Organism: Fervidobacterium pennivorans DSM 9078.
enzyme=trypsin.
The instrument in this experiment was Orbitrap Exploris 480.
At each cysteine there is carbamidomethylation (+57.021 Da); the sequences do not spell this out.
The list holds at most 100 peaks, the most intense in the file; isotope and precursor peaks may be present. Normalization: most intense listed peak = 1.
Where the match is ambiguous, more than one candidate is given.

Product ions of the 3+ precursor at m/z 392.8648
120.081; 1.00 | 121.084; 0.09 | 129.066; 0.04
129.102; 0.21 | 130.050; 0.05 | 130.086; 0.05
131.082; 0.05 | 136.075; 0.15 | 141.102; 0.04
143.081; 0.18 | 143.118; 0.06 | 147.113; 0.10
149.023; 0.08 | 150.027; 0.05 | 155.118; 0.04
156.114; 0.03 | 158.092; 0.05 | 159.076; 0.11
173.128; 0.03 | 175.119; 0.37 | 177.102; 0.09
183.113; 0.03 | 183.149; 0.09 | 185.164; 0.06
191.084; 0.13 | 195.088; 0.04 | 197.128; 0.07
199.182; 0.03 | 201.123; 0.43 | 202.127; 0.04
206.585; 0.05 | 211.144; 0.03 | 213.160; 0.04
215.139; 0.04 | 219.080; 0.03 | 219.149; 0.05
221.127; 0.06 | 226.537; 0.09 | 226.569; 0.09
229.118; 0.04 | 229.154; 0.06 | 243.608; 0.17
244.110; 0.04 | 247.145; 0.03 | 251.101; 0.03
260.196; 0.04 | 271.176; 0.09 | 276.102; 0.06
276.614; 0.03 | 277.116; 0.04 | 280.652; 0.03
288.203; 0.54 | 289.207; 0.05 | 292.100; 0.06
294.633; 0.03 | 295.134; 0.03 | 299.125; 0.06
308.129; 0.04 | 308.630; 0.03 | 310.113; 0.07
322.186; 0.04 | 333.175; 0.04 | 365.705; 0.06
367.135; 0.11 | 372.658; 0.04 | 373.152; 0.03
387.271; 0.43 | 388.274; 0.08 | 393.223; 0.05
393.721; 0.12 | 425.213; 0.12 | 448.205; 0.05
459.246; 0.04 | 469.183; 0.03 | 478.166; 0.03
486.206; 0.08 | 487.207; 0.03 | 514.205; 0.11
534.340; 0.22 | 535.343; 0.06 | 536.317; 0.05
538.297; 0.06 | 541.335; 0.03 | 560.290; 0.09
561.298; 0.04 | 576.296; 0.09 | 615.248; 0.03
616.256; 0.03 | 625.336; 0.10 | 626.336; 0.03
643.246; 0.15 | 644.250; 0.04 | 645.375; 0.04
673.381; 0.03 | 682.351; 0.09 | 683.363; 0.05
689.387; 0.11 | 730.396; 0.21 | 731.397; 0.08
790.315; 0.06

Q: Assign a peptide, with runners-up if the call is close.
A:
  GDHGFEFVLR - 99%

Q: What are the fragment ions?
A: imm. F at 120.081 | imm. F 13C at 121.084 | y1-NH3 at 158.092 | y1 at 175.119 | int VL-CO at 185.164 | int HG at 195.088 | int VL at 213.160 | int FV-CO at 219.149 | int FV at 247.145 | y2-NH3 at 271.176 | int FE at 277.116 | y2 at 288.203 | y2 13C at 289.207 | b3-H2O at 292.100 | b3 at 310.113 | b4 at 367.135 | y3 at 387.271 | y3 13C at 388.274 | a5 at 486.206 | a5 13C at 487.207 | b5 at 514.205 | y4 at 534.340 | y4 13C at 535.343 | a6 at 615.248 | b6 at 643.246 | b6 13C at 644.250 | y5-H2O at 645.375 | b7 at 790.315